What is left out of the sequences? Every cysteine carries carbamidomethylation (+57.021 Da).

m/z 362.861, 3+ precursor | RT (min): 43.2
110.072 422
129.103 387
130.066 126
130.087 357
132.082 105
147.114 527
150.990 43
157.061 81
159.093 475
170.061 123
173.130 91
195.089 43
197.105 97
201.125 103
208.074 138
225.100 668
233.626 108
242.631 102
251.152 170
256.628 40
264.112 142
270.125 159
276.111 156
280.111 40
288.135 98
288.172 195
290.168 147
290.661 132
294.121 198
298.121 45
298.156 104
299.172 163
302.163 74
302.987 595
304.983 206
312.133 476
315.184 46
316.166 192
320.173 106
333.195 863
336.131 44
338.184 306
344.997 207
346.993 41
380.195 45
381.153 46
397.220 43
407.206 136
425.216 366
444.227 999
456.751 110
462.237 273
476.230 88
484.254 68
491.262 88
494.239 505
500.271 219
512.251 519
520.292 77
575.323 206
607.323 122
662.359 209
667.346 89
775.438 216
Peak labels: imm(H) at 110.072; y1-18 at 129.103; y1-17 at 130.087; y1 at 147.114; b2-18 at 157.061; imm(W) at 159.093; LS-28 internal at 173.130; SH-28 internal at 197.105; LS internal at 201.125; SH internal at 225.100; HL internal at 251.152; b5^2 at 256.628; b3-18 at 294.121; b3 at 312.133; y2-18 at 315.184; y2-17 at 316.166; SHL-18 internal at 320.173; y2 at 333.195; SHL internal at 338.184; a4 at 397.220; b4-18 at 407.206; b4 at 425.216; y3-18 at 444.227; y7^2 at 456.751; y3 at 462.237; a5 at 484.254; y8-18^2 at 491.262; b5-18 at 494.239; y8^2 at 500.271; b5 at 512.251; y4 at 575.323; b6-18 at 607.323; y5 at 662.359; y6 at 775.438
First choice: SSHLSLEWK
Confidence in the match: 99%
Next best: n/a
Cleavages seen: 8 of 8
From protein: Testis-expressed protein 26 (TEX26, Q8N6G2)
Protein positions: 163-171
Species: Homo sapiens
Order not shown by the fragments: none

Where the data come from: The sample under study is from Homo sapiens. The proteins had been digested by trypsin. Fragment ions were generated by HCD.